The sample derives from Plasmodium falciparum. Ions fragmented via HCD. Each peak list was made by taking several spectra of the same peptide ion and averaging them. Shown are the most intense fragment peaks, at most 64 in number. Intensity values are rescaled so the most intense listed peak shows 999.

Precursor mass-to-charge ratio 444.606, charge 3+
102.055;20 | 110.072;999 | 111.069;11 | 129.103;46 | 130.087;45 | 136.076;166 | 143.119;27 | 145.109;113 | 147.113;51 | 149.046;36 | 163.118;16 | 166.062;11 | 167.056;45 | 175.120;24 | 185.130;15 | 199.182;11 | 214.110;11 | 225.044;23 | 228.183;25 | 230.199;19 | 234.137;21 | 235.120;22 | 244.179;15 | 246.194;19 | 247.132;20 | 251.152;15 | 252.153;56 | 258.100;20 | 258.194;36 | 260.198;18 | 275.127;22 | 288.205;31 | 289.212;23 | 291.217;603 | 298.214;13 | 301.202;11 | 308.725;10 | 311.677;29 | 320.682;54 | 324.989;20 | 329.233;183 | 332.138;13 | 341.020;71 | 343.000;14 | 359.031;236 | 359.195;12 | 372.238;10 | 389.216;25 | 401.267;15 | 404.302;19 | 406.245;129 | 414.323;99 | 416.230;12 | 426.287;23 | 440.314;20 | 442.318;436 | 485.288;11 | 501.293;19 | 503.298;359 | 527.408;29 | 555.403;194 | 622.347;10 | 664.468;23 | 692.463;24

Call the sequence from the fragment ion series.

The precursor m/z of 444.606 at charge 3+ translates to a neutral mass of 1330.796 Da.

y series, read from the C-terminus, starting from water plus a proton (19.018):
y1 291.217: +272.199 = K(+144.10)
y2 406.245: +115.028 = D
y3 503.298: +97.053 = P
Spacing between the final y ion and MH+: 828.51 = unidentified residues

For the b series, read from the N-terminus and start from a proton (1.007):
b1 258.194: +257.187 = L/I with the terminal +144.10
b2 329.233: +71.039 = A
b3 442.318: +113.085 = L/I
b4 555.403: +113.085 = L/I
b5 692.463: +137.060 = H

b 692.463 plus y 503.298 differs from the neutral mass plus two protons by 137.05 = H

Assigned peptide [iTRAQ4plex]-LAIIHHPDK[iTRAQ4plex], theoretical mass 1330.796 Da. These steps cannot tell L from I.

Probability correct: 0.99
Annotation:
- 110.072: Imm-H
- 145.109: tag ion
- 185.130: int AI
- 230.199: a1
- 235.120: int HP
- 247.132: int HH-CO
- 251.152: int IH
- 252.153: y3^2+
- 258.194: b1
- 275.127: int HH
- 291.217: y1
- 298.214: int AII
- 311.677: y4-H2O^2+
- 320.682: y4^2+
- 329.233: b2
- 389.216: y5^2+
- 406.245: y2
- 414.323: a3
- 442.318: b3
- 485.288: y3-H2O
- 501.293: int IIHH
- 503.298: y3
- 527.408: a4
- 555.403: b4
- 622.347: y4-H2O
- 664.468: a5
- 692.463: b5